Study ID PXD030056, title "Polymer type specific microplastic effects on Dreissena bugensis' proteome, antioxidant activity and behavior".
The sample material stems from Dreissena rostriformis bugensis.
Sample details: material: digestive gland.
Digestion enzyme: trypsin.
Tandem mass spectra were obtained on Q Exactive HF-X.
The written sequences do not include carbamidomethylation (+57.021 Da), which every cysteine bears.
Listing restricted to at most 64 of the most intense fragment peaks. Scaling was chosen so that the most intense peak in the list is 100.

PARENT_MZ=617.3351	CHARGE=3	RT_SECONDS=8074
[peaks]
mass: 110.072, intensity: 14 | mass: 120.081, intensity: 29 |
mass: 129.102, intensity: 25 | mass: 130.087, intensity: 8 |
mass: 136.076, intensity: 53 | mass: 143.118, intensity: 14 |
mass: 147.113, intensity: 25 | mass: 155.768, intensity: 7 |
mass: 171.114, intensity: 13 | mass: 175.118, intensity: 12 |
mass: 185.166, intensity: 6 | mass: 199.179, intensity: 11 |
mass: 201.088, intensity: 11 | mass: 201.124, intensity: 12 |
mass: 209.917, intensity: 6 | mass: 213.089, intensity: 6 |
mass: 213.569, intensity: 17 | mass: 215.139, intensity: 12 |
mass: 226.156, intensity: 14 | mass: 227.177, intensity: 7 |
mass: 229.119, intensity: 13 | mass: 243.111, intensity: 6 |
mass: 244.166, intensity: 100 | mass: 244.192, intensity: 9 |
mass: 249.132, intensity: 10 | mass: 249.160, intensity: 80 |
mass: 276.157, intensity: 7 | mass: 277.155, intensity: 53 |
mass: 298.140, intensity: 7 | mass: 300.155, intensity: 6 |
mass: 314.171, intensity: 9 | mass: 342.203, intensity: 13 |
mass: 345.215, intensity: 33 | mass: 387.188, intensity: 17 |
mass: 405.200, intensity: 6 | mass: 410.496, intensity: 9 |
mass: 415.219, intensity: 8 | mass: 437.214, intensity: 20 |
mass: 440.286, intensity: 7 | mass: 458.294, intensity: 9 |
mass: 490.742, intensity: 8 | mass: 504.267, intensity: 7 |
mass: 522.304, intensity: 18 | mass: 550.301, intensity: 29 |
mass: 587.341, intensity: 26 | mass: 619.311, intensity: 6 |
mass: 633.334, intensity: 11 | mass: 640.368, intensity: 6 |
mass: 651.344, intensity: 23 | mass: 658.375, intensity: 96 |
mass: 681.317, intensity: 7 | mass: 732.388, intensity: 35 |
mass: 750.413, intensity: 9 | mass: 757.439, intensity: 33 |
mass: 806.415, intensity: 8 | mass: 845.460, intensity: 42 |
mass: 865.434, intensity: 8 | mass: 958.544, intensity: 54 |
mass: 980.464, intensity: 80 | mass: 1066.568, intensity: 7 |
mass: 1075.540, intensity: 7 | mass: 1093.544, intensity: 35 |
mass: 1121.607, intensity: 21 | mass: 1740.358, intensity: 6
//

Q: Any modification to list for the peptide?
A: No.

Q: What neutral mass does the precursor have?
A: 1848.983 Da, the result of (m/z minus 1.00728) times 3.

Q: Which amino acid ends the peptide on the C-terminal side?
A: K, lysine.

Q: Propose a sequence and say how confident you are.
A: GLEHITVDDLVAEITPK
Chance of being right: 0.99

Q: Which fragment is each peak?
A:
y1	147.113
y2	244.166
y3	345.215
y4	458.294
y5	587.341
y6	658.375
y7	757.439
b2	171.114
b3	300.155
b4	437.214
b5	550.301
b6	651.344
b7	750.413
b8	865.434
b9	980.464
b9^2	490.742
b10	1093.544
y1-H2O	129.102
y1-NH3	130.087
y2-H2O	226.156
y4-H2O	440.286
y6-H2O	640.368
b6-H2O	633.334
b10-H2O	1075.540
a2	143.118
a5	522.304
AE internal	201.088
TV internal	201.124
IT internal	215.139
DL internal	229.119
AEI internal	314.171
AEIT internal	415.219
immonium H	110.072

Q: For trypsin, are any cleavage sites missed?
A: The peptide contains none.

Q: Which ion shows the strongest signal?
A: m/z 244.166 is assigned as y2, that is, the last 2 residues (PK), charge 1+.